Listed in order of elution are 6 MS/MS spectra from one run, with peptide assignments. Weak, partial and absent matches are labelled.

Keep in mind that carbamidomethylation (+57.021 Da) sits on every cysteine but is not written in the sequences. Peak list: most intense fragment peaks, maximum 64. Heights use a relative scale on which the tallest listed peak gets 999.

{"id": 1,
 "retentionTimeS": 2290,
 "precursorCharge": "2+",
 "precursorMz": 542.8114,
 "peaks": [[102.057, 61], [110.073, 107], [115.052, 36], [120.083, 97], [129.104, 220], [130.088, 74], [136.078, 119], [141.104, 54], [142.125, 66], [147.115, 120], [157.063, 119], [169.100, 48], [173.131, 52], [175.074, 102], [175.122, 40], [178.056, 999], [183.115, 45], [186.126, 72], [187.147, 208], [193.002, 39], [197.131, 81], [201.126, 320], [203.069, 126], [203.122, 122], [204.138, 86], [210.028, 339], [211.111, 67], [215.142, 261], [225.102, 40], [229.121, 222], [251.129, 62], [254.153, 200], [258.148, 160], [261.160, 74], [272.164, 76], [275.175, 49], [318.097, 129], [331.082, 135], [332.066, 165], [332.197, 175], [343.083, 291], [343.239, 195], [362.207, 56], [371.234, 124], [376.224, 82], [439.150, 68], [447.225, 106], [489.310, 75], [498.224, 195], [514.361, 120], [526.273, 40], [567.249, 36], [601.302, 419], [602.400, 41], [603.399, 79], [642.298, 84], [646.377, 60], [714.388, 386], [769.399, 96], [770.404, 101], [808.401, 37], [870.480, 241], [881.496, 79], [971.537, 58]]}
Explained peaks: y1-18 (129.104), y1-17 (130.088), y1 (147.115), y2-18 (186.126), a2 (187.147), b2-18 (197.131), y2 (204.138), b2 (215.142), b3-18 (254.153), y3-17 (258.148), b3 (272.164), y3 (275.175), y4 (332.197), a4 (343.239), b4 (371.234), y5 (447.225), y7 (601.302), y8 (714.388), y10 (870.480), y11 (971.537)
Peptide call: LTGVLGPN(+0.98)GAGK, probability 99%

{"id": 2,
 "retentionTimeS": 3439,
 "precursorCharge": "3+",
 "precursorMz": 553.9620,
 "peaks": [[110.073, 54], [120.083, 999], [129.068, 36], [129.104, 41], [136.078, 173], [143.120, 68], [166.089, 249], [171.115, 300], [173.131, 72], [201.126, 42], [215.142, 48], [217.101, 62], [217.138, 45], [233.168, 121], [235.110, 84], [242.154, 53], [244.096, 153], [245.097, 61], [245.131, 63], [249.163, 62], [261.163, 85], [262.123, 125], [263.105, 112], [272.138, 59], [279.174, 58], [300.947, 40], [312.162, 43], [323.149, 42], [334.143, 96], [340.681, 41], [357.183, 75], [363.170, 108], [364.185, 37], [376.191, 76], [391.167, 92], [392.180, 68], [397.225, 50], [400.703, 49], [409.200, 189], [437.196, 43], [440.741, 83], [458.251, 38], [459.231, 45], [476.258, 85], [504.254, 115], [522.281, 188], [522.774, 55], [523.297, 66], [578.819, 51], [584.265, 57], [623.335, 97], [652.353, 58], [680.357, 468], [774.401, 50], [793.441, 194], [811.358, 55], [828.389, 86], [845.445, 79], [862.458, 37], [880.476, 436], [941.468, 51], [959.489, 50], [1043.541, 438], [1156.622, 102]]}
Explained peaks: Imm-H (110.073), Imm-F (120.083), int. GA (129.068), Imm-Y (136.078), a2 (143.120), b2 (171.115), int. SL-28 (173.131), int. SL (201.126), int. TL (215.142), int. FL-28 (233.168), int. DF-28 (235.110), b3 (242.154), int. GAD (244.096), int. FL (261.163), int. DF (263.105), y2 (272.138), int. ADF (334.143), y6(2+) (340.681), b4 (357.183), int. DFL (376.191), int. GADF (391.167), y3-17 (392.180), y7(2+) (397.225), y3 (409.200), y8(2+) (440.741), a5 (476.258), b5 (504.254), y4 (522.281), y10(2+) (578.819), y5 (623.335), y11(2+) (652.353), y6 (680.357), y7 (793.441), y8-18 (862.458), y8 (880.476), y9 (1043.541), y10 (1156.622)
Peptide call: IGADFLYSLGTLHD(-18.01)R, probability 90%

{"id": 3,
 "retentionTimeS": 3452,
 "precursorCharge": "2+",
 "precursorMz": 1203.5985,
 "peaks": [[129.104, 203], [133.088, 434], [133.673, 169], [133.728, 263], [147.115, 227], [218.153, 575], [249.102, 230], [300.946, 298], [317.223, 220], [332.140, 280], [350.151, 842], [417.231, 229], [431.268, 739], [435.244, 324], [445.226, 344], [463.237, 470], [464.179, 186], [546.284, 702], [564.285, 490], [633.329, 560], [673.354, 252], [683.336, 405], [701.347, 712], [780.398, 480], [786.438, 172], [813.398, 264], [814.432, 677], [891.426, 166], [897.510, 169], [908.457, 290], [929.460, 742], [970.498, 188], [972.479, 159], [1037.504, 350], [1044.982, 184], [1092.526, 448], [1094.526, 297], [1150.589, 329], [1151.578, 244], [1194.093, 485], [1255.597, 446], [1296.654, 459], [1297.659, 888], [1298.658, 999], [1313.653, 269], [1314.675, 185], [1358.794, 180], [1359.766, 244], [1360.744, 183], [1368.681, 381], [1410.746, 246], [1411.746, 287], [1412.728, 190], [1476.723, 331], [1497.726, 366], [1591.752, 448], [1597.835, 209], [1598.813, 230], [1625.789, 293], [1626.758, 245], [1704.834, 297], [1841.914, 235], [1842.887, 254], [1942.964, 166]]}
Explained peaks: y1 (147.115), y2 (218.153), y13 (1296.654), y13 iso1 (1297.659), y13 iso2 (1298.658)
Peptide call: MQGYDTLWLPGMDHAGIATQAK isolated at M+2, probability 40% or YEGNYQIYLENKAMREEQK, probability 15% or something unlisted, probability 45%
Another sequence also explains some of the peaks.

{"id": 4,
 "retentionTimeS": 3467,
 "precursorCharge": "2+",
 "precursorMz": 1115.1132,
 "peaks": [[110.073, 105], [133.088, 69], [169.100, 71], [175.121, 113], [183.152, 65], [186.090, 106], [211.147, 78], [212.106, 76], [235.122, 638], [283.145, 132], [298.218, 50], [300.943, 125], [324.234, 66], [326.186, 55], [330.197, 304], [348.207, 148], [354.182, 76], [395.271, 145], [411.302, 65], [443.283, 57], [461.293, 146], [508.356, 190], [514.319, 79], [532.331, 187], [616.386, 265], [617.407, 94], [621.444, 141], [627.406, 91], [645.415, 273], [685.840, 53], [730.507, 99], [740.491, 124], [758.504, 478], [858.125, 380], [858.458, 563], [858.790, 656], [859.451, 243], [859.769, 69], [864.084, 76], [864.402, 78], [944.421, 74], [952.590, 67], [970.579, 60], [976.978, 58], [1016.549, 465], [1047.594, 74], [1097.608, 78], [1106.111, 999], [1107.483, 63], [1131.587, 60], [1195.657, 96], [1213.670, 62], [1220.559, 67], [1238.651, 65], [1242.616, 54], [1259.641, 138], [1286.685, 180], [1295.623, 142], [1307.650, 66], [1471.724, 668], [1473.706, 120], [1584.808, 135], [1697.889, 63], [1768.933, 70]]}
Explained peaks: Imm-H (110.073), y1 (175.121), int. PI-28 (183.152), int. PI (211.147), b2 (235.122), int. IIA (298.218), int. PII (324.234), b3-18 (330.197), b3 (348.207), int. PIIA (395.271), int. IIAL (411.302), b4-18 (443.283), b4 (461.293), int. PIIAL (508.356), b5-18 (514.319), b5 (532.331), y6 (616.386), int. PIIALL (621.444), b6-18 (627.406), b6 (645.415), a7 (730.507), b7-18 (740.491), b7 (758.504), b9 (970.579), y10 (1016.549), prec-18(2+) (1106.111), y11 (1131.587), b11-18 (1195.657), b11 (1213.670), y12-17 (1242.616), y12 (1259.641), y14 (1471.724), y15 (1584.808), y16 (1697.889), y17 (1768.933)
Peptide call: HPIIALLPDQN(+0.98)GVEDLGGTLR, probability 99%

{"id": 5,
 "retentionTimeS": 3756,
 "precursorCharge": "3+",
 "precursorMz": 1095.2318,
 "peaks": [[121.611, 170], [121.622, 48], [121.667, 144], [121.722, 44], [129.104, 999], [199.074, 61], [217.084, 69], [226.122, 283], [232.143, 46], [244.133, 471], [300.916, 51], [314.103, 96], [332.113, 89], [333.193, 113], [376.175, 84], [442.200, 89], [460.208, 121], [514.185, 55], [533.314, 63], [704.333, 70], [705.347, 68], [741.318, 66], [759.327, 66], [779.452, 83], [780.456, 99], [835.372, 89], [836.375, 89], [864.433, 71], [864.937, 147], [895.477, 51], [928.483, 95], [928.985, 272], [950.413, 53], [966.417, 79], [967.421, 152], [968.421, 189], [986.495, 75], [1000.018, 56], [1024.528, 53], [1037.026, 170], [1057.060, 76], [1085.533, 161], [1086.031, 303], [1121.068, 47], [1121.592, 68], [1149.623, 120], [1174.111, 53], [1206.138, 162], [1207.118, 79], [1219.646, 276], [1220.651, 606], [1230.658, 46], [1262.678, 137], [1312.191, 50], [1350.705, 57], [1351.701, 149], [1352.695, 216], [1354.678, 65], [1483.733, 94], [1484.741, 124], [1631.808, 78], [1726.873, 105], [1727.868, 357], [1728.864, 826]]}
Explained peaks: b2-18 (199.074), b2 (217.084), y3-17 (376.175), b5-18 (514.185), b7-18 (741.318), b7 (759.327), y18(2+) (1000.018), y20(2+) (1121.068), y10 (1149.623), y22(2+) (1206.138), y23(2+) (1262.678), y24(2+) (1312.191)
Peptide call: ESEADQVLGLELGADDYVTKPFNALTLM(+15.99)AR isolated at M+1, probability 60% or something unlisted, probability 40%

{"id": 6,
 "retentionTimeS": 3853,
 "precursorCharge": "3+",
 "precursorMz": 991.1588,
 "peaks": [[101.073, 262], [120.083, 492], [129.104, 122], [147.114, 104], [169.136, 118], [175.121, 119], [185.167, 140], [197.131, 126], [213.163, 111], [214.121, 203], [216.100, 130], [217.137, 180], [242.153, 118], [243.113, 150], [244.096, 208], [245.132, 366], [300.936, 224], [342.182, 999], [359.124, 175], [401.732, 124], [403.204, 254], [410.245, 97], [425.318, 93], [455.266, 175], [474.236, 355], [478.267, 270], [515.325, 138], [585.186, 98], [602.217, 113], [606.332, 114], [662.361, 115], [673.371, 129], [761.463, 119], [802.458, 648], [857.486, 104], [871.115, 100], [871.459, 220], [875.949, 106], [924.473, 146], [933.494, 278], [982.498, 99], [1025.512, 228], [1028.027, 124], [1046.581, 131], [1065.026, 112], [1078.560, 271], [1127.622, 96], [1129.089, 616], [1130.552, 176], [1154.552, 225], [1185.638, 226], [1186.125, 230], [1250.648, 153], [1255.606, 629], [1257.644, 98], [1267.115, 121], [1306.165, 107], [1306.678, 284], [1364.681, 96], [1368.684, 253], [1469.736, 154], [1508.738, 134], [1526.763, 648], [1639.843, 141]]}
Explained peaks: Imm-Q (101.073), y1 (175.121), a2 (216.100), b2 (244.096), b3 (359.124), y4 (474.236), b5-17 (585.186), b5 (602.217), y6 (673.371), y8 (857.486), y19(2+) (1028.027), y20(2+) (1078.560), y11 (1127.622), y21(2+) (1129.089), y22(2+) (1185.638), y25(2+) (1364.681)
Peptide call: NEN(+0.98)NEITTDDIQDVIEAAQAIAKPSDR, probability 85% or something unlisted, probability 15%

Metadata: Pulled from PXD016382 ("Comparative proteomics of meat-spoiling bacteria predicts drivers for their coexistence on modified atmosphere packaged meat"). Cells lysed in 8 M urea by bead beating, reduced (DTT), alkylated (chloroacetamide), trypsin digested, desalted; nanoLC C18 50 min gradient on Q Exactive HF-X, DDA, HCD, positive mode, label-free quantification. Sample details: material: bacterial cells; medium: meat simulation medium; time: exponential growth phase. The digesting enzyme was trypsin. Fragment spectra were generated by HCD and measured on Q Exactive HF-X.